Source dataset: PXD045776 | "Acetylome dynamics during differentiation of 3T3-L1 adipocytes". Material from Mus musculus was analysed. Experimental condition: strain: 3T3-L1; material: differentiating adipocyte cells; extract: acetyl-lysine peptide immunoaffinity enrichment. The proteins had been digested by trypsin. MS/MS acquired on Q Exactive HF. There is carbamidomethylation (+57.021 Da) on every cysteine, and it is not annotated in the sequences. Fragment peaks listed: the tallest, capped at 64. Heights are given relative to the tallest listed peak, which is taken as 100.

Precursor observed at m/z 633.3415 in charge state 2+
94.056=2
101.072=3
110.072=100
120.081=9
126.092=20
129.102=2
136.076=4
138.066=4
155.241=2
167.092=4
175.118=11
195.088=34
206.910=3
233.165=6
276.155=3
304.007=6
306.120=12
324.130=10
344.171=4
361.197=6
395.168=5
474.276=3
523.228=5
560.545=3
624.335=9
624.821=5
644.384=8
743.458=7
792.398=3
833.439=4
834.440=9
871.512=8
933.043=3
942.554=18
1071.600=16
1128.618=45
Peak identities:
  101.072 imm(Q)
  110.072 imm(H)
  126.092 imm(K(ac)-NH3)
  167.092 a2
  175.118 y1
  195.088 b2
  306.120 b3-H2O
  324.130 b3
  344.171 y2-NH3
  361.197 y2
  395.168 b4
  474.276 y3
  523.228 b5
  624.335 prec-H2O 2+
  624.821 prec-NH3 2+
  644.384 y4
  743.458 y5
  792.398 b7
  871.512 y6
  942.554 y7
  1071.600 y8
  1128.618 y9
Call: HGEAQVK(ac)IWR
Match confidence: 0.99
Modified residues: acetylation on K7
Molecular formula: C57H88N18O15
Precursor mass error: +0.6 ppm
Intensity explained: 85%
Backbone bonds with an ion: 9 of 9
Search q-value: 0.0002
Protein match: Phosphoglycerate mutase 1 (Pgam1, Q9DBJ1)
Protein positions: 107-116
Taxon: Mus musculus
Order not shown by the fragments: none